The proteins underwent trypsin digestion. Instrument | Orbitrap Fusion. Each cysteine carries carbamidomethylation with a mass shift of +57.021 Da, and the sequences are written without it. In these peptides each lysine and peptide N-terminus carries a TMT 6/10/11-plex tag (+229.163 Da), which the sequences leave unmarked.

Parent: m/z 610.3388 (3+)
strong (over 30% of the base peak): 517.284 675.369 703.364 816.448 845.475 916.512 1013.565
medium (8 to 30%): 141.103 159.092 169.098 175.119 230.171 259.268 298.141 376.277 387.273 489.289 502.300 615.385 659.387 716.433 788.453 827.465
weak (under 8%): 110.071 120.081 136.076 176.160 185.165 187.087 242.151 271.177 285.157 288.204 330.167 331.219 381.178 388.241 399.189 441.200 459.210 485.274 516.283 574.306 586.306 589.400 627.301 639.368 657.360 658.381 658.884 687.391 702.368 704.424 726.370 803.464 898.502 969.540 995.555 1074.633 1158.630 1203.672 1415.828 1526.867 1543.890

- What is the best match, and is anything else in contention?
  TGEWLPAETLDVIR
Match confidence: 0.99

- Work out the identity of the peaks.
  141.103 [internal PA-CO] | 159.092 [W immonium] | 169.098 [internal PA] | 175.119 [y1] | 230.171 [cleaved tag] | 271.177 [y2-NH3] | 288.204 [y2] | 298.141 [internal PAE] | 330.167 [internal TLD] | 331.219 [b1] | 387.273 [y3] | 388.241 [b2] | 399.189 [internal PAET] | 459.210 [internal ETLD] | 485.274 [y4-NH3] | 489.289 [a3] | 502.300 [y4] | 517.284 [b3] | 615.385 [y5] | 627.301 [internal PAETLD] | 675.369 [a4] | 703.364 [b4] | 716.433 [y6] | 788.453 [a5] | 816.448 [b5] | 827.465 [y7-H2O] | 845.475 [y7] | 898.502 [y8-H2O] | 916.512 [y8] | 995.555 [y9-H2O] | 1013.565 [y9]

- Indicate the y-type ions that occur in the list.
  y1, y2, y3, y4, y5, y6, y7, y8 and y9.

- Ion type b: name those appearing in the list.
  b1, b2, b3, b4 and b5.

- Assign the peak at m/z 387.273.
  m/z 387.273 represents y3, namely the last 3 residues (VIR), charge 1+.

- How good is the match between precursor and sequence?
  The theoretical value, m/z 610.3384, yields a relative error of +0.7 ppm.